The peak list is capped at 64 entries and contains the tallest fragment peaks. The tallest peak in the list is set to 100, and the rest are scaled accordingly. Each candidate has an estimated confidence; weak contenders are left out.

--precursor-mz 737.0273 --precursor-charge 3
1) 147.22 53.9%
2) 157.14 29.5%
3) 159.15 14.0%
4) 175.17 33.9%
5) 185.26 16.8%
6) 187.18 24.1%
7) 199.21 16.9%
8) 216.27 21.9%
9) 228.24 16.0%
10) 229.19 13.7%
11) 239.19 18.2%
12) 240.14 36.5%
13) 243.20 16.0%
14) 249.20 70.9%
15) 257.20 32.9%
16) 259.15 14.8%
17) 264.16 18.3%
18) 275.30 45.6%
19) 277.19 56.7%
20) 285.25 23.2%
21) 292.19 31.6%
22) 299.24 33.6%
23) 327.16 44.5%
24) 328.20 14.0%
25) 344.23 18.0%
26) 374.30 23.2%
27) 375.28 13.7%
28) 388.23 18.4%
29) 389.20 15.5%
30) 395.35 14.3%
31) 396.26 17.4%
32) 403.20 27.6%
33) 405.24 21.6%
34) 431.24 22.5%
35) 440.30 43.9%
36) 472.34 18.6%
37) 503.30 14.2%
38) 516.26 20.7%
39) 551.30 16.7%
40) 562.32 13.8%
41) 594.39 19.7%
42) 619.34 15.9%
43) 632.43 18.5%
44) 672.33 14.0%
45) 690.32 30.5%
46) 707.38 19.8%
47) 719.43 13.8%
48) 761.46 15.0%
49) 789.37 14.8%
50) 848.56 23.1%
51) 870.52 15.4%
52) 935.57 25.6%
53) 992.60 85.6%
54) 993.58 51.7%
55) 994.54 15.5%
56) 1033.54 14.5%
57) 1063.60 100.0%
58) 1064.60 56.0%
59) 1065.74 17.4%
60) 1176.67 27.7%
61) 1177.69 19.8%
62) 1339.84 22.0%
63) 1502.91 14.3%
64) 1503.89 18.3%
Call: SSQQYIYYIAGSSEEEVKK [confident, 99%]
Mods: none
Molecular formula: C98H149N23O35
Monoisotopic mass: 2208.0586 Da
Matched intensity: 49%
Bond coverage: 16 of 18
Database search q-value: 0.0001
Protein's organism: Apis mellifera
Precursor neutral mass: 2208.060 Da
Order taken from the database: none
Fragment matches:
147.22: y1
157.14: b2-18
175.17: b2
257.20: y2-18
275.30: y2
285.25: b3-18
374.30: y3
431.24: b4
503.30: y4
594.39: b5
632.43: y5
707.38: b6
761.46: y6
789.37: b14^2
848.56: y7
870.52: b7
935.57: y8
992.60: y9
993.58: y9 isotope
1033.54: b8
1063.60: y10
1064.60: y10 isotope
1176.67: y11
1177.69: y11 isotope
1339.84: y12
1502.91: y13

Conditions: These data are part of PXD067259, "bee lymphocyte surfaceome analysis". Sample organism: Apis mellifera. The sample: material: hemocytes; extract: cell-surface tryptic shaving peptides. Proteolysis was carried out with trypsin. Acquired on Orbitrap Exploris 240 with HCD. Low-resolution MS/MS; allow 0.5 m/z on fragment masses.